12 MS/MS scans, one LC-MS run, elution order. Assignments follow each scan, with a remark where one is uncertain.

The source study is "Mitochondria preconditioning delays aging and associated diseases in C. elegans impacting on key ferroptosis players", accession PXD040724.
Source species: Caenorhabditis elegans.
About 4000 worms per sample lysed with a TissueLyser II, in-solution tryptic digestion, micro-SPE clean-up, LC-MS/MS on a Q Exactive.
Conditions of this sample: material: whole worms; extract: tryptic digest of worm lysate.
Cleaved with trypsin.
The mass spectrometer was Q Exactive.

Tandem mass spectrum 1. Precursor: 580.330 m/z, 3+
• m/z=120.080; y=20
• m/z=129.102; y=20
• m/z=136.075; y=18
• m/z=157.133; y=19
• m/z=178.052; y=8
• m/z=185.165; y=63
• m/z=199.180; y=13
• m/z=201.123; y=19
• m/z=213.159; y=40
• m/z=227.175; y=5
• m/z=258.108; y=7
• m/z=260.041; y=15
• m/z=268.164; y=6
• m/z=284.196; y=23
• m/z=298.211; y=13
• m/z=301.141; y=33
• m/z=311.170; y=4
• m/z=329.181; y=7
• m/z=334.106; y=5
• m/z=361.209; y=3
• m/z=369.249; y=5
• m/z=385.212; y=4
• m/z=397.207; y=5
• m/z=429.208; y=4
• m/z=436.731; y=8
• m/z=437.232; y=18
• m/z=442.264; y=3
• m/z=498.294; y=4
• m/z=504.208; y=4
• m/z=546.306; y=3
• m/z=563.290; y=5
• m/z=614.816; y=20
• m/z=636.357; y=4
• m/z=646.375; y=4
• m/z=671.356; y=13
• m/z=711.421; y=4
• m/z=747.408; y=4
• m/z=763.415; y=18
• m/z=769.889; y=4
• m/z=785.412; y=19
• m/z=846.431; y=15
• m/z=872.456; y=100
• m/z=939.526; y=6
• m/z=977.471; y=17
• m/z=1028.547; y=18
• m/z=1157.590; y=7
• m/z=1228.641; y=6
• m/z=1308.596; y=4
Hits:
1. VIAIIAEGVPENQTRK isolated at M+1 (0.99)
Intensity explained: 58%
Cleavages seen: 7 of 15
Observed mass: 1737.968 Da (M+1 peak)
Marked peaks:
872.456 → y7
185.165 → a2
213.159 → b2
284.196 → b3
614.816 → y11^2+
129.102 → y1-18
1028.547 → y9
763.415 → y14^2+
437.232 → y7^2+ 13C
199.180 → internal II-28
298.211 → internal IAI
671.356 → y12^2+
436.731 → y7^2+
1157.590 → y10
258.108 → internal AEG
227.175 → internal II
369.249 → internal AIIA

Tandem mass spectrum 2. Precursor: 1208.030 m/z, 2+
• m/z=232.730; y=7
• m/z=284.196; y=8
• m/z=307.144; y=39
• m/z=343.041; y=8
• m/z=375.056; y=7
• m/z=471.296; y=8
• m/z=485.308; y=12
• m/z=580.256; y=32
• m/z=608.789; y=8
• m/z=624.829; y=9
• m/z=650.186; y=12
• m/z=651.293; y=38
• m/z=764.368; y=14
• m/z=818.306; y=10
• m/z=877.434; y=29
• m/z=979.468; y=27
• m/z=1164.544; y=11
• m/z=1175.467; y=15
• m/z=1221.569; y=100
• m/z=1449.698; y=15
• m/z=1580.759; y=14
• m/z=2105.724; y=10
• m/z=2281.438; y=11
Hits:
1. EGIC(+57.02)GSC(+57.02)AMNIGGQNTLAC(+57.02)IC(+57.02)K isolated at M+1 (0.80)
2. EGIC(+57.02)GSC(+57.02)AMN(+0.98)IGGQNTLAC(+57.02)IC(+57.02)K (0.05)
The extra dalton could be deamidation or an isotope peak.
Organism: Caenorhabditis elegans
Observed mass: 2414.045 Da (M+1 peak)
Marked peaks under the best match:
1221.569 → y11
307.144 → y2
651.293 → y5
580.256 → y4
979.468 → y8
1175.467 → b11-18
1164.544 → y10

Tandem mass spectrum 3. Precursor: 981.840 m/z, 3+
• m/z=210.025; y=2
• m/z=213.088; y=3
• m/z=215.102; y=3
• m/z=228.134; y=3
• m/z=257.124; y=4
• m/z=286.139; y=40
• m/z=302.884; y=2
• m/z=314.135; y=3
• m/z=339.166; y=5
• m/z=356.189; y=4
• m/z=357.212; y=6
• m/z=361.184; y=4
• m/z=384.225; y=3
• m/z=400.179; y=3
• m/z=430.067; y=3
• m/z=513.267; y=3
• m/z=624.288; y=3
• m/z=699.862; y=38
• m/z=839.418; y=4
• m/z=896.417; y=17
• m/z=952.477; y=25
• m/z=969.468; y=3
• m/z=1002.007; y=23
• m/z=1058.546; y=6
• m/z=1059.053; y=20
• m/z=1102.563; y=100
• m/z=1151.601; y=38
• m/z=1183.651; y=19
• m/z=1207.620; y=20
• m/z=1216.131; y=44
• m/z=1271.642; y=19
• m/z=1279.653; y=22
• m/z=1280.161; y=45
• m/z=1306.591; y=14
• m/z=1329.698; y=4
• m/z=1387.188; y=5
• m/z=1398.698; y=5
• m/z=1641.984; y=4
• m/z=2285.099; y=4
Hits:
1. GIDVQQ(+0.98)VSLVINYDLPSNRENYIHR (0.85)
Intensity explained: 57%
Cleavages seen: 9 of 24
Organism: Caenorhabditis elegans
Observed mass: 2942.498 Da
Marked peaks:
1280.161 → y21^2+
1216.131 → y20^2+
286.139 → b3
1151.601 → y19^2+
699.862 → y11^2+
952.477 → y15^2+
1002.007 → y16^2+
1207.620 → y20-17^2+
1271.642 → y21-17^2+
1058.546 → y17^2+
1387.188 → y23^2+
1398.698 → y11
1329.698 → y22^2+
513.267 → b5
228.134 → internal VQ
624.288 → b6-18
215.102 → internal DV

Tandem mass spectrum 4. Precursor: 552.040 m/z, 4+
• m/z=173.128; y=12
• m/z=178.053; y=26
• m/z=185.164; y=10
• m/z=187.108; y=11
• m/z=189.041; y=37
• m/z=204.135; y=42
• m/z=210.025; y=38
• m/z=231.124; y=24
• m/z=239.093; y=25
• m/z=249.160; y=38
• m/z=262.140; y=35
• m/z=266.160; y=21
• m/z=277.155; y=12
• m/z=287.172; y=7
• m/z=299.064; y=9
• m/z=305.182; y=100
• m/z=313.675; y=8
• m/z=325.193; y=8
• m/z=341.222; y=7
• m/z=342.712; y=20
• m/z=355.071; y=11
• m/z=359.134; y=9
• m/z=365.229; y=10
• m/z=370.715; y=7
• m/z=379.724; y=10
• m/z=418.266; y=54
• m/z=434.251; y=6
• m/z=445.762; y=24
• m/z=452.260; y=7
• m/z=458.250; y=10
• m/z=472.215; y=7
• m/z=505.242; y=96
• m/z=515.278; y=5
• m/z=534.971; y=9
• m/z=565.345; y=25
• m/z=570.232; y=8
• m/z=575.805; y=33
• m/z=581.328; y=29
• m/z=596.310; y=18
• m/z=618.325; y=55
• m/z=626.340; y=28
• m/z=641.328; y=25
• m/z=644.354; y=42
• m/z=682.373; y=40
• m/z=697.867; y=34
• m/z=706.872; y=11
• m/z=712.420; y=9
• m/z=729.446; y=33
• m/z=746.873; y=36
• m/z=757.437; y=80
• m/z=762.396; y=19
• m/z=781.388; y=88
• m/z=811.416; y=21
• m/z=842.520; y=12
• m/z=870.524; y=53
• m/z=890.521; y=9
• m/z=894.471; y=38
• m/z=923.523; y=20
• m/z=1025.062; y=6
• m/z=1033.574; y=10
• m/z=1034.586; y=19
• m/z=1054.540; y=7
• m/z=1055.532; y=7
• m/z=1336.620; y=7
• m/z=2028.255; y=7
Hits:
1. KHVSLFDVSHMLQTYITGK isolated at M+1 (0.85)
Intensity explained: 35%
Cleavages seen: 14 of 18
Organism: Caenorhabditis elegans
Observed mass: 2204.131 Da (M+1 peak)
Marked peaks:
305.182 → y3
418.266 → y4
204.135 → y2
682.373 → y6
746.873 → y13^2+
697.867 → b12^2+
575.805 → b10^2+
581.328 → y5
565.345 → b5
641.328 → b11^2+
266.160 → b2
811.416 → y14-18^2+
923.523 → y8
596.310 → y10^2+
187.108 → y2-17
365.229 → b3
712.420 → b6
1054.540 → y9
452.260 → b4
287.172 → y3-18
434.251 → b4-18

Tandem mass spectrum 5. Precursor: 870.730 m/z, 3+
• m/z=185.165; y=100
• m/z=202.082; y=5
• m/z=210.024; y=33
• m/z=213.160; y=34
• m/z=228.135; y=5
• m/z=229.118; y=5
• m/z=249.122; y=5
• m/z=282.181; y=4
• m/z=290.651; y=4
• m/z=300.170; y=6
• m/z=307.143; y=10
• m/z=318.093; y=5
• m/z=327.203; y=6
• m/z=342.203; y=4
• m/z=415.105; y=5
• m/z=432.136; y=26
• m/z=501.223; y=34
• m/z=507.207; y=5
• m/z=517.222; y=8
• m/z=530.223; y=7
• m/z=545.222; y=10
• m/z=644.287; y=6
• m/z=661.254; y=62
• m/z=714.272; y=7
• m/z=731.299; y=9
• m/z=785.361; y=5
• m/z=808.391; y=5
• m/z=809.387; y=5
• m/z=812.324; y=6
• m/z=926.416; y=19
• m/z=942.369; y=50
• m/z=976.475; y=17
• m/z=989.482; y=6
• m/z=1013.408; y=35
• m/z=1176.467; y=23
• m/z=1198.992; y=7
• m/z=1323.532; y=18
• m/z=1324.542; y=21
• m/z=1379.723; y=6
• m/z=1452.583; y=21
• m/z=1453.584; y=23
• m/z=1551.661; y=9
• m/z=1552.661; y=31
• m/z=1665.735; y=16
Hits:
1. VINSDDIWIVEFYAPWC(+57.02)GHC(+57.02)K isolated at M+1 (0.80)
Observed mass: 2609.168 Da (M+1 peak)
Marked peaks:
185.165 → a2
661.254 → y5
213.160 → b2
501.223 → y4
432.136 → internal NSDD
926.416 → b8-17
307.143 → y2
530.223 → internal DDIW
327.203 → b3
644.287 → b6
318.093 → internal SDD
342.203 → internal IVE

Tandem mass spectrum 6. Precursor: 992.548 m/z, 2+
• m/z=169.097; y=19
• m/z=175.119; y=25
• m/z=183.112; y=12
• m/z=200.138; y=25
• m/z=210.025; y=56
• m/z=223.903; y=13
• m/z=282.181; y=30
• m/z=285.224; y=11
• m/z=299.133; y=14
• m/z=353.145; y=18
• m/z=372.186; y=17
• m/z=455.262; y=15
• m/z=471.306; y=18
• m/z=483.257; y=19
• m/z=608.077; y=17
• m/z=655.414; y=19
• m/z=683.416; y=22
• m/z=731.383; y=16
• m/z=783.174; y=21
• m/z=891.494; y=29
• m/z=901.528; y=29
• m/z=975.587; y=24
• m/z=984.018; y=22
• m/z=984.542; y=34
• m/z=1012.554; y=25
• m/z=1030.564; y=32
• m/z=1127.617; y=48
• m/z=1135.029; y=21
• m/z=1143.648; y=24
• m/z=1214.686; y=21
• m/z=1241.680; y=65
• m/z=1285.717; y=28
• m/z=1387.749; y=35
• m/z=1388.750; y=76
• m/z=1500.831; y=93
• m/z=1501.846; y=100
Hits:
1. NSPAILFIDEIDAIAPKR isolated at M+1 (0.90)
Intensity explained: 52%
Cleavages seen: 9 of 17
Organism: Caenorhabditis elegans
Observed mass: 1983.081 Da (M+1 peak)
Marked peaks:
1501.846 → y13 13C
1500.831 → y13
1388.750 → y12 13C
1127.617 → y10
1387.749 → y12
282.181 → internal PAI
891.494 → y16^2+
175.119 → y1
1012.554 → y9
483.257 → b5
655.414 → y6
471.306 → y4
353.145 → b4-17
455.262 → a5
299.133 → b3

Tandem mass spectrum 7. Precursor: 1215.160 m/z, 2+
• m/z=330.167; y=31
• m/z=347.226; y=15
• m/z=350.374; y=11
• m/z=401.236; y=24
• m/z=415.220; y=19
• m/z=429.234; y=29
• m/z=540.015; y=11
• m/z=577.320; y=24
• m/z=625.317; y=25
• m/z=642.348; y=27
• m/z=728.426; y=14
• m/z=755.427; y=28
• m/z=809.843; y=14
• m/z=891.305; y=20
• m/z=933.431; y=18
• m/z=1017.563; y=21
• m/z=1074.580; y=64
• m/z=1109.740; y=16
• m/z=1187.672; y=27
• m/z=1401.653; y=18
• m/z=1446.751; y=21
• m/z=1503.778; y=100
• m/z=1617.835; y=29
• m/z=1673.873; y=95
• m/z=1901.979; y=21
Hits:
1. ITDVVNIGIGGSDLGPLMVTESLK isolated at M+1 (0.90)
Intensity explained: 73%
Cleavages seen: 11 of 23
Organism: Caenorhabditis elegans
Observed mass: 2428.305 Da (M+1 peak)
Marked peaks:
1503.778 → y15
1673.873 → y17
1074.580 → y10
330.167 → b3
429.234 → b4
755.427 → b7
642.348 → b6
1187.672 → y11
625.317 → b6-17
577.320 → y5
1017.563 → y9
1446.751 → y14
415.220 → internal TDVV
347.226 → y3

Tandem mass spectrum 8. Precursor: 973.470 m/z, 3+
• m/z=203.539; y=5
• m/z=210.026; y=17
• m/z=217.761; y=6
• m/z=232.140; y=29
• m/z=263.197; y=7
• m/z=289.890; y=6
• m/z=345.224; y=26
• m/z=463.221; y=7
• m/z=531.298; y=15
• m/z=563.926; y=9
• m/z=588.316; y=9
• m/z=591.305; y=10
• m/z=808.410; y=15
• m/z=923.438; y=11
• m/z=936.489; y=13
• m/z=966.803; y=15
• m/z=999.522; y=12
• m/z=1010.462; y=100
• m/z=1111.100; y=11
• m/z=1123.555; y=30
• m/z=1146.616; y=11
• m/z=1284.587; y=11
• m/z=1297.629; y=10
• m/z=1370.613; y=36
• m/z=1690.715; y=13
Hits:
1. GLEDNIDKISDVTFSC(+57.02)ISDNYWLGR isolated at M+1 (0.85)
2. GLEDN(+0.98)IDKISDVTFSC(+57.02)ISDNYWLGR (0.05)
The extra dalton could be deamidation or an isotope peak.
Intensity explained: 62%
Cleavages seen: 8 of 24
Organism: Caenorhabditis elegans
Observed mass: 2917.388 Da (M+1 peak)
Marked peaks under the best match:
1010.462 → y8
1370.613 → y11
1123.555 → y9
232.140 → y2
345.224 → y3
808.410 → y6
531.298 → y4
923.438 → y7
463.221 → internal DVTF

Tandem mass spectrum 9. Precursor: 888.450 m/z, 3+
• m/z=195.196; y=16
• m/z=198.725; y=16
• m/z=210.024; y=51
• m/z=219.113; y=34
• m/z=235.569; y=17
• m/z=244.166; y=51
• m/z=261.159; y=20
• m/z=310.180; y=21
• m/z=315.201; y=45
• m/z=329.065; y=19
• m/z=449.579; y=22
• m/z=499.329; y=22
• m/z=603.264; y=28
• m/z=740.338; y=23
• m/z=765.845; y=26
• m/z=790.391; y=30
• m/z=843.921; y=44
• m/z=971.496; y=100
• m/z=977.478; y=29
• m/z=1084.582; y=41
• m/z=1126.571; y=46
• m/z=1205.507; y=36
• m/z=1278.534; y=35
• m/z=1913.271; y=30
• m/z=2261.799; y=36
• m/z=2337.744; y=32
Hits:
1. AFAEC(+57.02)EKNSPAILFIDEIDAIAPK isolated at M+1 (0.90)
Intensity explained: 43%
Cleavages seen: 7 of 23
Organism: Caenorhabditis elegans
Observed mass: 2662.328 Da (M+1 peak)
Marked peaks:
971.496 → y9
244.166 → y2
315.201 → y3
1084.582 → y10
1205.507 → b11
219.113 → b2
603.264 → b11^2+
499.329 → y5
261.159 → internal LF

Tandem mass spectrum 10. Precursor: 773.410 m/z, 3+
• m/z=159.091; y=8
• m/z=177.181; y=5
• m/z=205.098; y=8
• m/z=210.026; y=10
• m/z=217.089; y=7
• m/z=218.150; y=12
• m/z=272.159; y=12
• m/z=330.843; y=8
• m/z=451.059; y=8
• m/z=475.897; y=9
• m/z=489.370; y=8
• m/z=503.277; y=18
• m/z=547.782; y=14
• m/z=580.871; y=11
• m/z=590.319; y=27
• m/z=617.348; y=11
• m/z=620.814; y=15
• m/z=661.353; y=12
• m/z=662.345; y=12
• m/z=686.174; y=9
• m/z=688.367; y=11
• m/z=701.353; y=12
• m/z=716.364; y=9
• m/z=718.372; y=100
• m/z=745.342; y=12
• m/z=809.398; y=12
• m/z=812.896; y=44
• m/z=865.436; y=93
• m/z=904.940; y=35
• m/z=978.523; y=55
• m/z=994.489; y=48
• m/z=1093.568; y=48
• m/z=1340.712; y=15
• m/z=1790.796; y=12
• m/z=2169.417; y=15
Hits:
1. DLKFETPYVFVIFGASGDLAK isolated at M+1 (0.99)
Intensity explained: 61%
Cleavages seen: 10 of 20
Organism: Caenorhabditis elegans
Observed mass: 2317.208 Da (M+1 peak)
Marked peaks:
718.372 → y8
865.436 → y9
978.523 → y10
1093.568 → b9
994.489 → b8
590.319 → y6
503.277 → y5
620.814 → b10^2+
701.353 → y8-17
661.353 → y7
218.150 → y2
716.364 → b6-18
205.098 → internal FG

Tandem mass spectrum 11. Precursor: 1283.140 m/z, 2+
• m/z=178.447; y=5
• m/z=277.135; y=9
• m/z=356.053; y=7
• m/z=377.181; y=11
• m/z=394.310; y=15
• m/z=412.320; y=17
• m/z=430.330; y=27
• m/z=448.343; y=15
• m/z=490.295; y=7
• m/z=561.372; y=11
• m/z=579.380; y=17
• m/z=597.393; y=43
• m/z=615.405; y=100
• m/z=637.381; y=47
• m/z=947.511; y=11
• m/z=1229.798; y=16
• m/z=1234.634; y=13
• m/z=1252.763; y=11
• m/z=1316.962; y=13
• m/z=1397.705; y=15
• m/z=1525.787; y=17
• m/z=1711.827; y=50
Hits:
1. YVNLSYIGEGAYGMVASALDTITR isolated at M+1 (0.90)
Intensity explained: 23%
Cleavages seen: 6 of 23
Organism: Caenorhabditis elegans
Observed mass: 2564.265 Da (M+1 peak)
Marked peaks:
1711.827 → y17
1397.705 → y13
1234.634 → y12
377.181 → b3
947.511 → y9
490.295 → y4

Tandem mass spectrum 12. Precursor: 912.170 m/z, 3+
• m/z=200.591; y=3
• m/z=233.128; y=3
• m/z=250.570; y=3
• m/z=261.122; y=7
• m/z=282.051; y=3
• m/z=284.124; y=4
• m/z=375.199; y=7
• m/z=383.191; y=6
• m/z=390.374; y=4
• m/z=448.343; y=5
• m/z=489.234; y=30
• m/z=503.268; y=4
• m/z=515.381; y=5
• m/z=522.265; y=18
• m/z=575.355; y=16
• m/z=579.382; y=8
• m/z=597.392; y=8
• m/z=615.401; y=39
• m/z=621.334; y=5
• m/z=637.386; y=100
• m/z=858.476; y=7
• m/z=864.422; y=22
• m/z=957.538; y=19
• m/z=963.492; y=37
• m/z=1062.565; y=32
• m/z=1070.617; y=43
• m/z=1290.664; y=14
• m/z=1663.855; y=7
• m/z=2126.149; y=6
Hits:
1. KVIAYPADVIPYLDIVVNEVFAER isolated at M+1 (0.90)
Intensity explained: 59%
Cleavages seen: 11 of 23
Organism: Caenorhabditis elegans
Observed mass: 2733.488 Da (M+1 peak)
Marked peaks:
1070.617 → b10
963.492 → y8
1062.565 → y9
489.234 → internal PYLD
864.422 → y7
957.538 → b9
522.265 → y4
575.355 → b5
1290.664 → y11
1663.855 → y14
375.199 → y3
858.476 → b8
261.122 → internal YP
383.191 → internal PADV
621.334 → y5
284.124 → internal PAD
233.128 → internal YP-28